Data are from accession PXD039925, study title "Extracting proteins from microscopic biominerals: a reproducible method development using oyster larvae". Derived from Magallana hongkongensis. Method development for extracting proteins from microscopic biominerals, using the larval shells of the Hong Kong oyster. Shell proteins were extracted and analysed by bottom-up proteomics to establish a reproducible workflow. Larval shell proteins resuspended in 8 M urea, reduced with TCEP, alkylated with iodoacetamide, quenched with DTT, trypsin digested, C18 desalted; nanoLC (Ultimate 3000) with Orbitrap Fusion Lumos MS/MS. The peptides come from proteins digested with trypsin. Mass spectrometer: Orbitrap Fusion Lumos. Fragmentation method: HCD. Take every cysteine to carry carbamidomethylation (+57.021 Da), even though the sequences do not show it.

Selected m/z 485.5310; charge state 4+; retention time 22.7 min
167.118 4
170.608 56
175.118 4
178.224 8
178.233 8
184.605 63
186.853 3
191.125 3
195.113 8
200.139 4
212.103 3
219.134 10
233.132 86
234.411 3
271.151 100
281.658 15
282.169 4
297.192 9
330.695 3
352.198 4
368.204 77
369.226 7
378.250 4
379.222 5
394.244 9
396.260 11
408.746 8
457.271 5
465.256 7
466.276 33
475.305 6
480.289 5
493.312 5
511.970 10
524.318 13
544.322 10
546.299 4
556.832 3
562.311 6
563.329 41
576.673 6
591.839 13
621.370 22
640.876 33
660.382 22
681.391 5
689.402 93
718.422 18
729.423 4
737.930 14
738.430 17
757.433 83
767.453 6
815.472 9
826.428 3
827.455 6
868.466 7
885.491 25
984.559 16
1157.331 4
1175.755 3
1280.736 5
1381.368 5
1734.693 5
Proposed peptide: RGGPPPPPAKVQPPPPPPR
Match confidence: 0.99
Modified residues: none
Molecular formula: C90H143N27O21
Error: -0.1 ppm
Explained intensity: 81%
Bond coverage: 14 of 18
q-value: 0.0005
Assignments: 167.12 (int. PP-CO), 175.12 (y1+), 184.61 (b4++), 195.11 (int. PP), 200.14 (int. AK), 212.10 (int. GGP), 233.13 (b5++), 271.15 (b3+), 281.66 (b6++), 282.17 (y5++), 297.19 (int. PAK), 330.70 (y6++), 352.20 (y3-NH3+), 368.20 (b4+), 369.23 (y3+), 379.22 (y7++), 394.24 (int. PPAK), 396.26 (int. PAKV), 465.26 (b5+), 466.28 (y4+), 493.31 (int. PPAKV), 524.32 (int. PAKVQ), 546.30 (y5-NH3+), 556.83 (y10++), 562.31 (b6+), 563.33 (y5+), 591.84 (b12++), 621.37 (int. PPAKVQ), 640.88 (y12++), 660.38 (y6+), 689.40 (y13++), 729.42 (y14-NH3++), 737.93 (y14++), 738.43 (y14++ iso1), 757.43 (y7+), 827.46 (b9+), 868.47 (y8-NH3+), 885.49 (y8+), 984.56 (y9+), 1280.74 (y12+)